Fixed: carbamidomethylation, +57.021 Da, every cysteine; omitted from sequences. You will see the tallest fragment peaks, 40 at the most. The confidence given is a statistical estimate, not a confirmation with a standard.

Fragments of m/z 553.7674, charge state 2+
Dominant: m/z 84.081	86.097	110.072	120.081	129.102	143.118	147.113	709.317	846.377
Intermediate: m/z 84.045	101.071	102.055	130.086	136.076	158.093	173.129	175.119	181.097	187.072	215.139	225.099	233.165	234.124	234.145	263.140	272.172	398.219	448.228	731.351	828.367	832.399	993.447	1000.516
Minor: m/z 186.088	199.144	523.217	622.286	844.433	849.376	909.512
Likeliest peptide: LFHSVCESK
Confidence: 0.99
Modified residues: only the fixed ones | Formula: C48H75N13O15S | Precursor error: -2.2 ppm | Intensity explained: 67% | Backbone bonds with an ion: 7 of 8 | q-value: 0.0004
Peak labels:
86.10  L/I immonium
129.10  y1-H2O+
110.07  H immonium
846.38  y7+
84.08  K-NH3 immonium
120.08  F immonium
147.11  y1+
709.32  y6+
234.15  y2+
102.06  E immonium
828.37  y7-H2O+
84.05  E-H2O immonium
233.17  a2+
130.09  y1-NH3+
993.45  y8+
398.22  b3+
234.12  b4-H2O++
225.10  internal HS
523.22  y4+
622.29  y5+

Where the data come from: In terms of species, the sample is from Mus musculus. Islets (~100 per mouse) lysed in RIPA, ethanol-precipitated, reduced/alkylated (TCEP/CAA), trypsin digested; nanoLC on 50 cm C18 column, 180 min gradient, Q Exactive Plus, top-10 data-dependent HCD, triplicate injections. Protein cleavage by trypsin. Charge deconvolution was applied to those fragments whose charge was readable.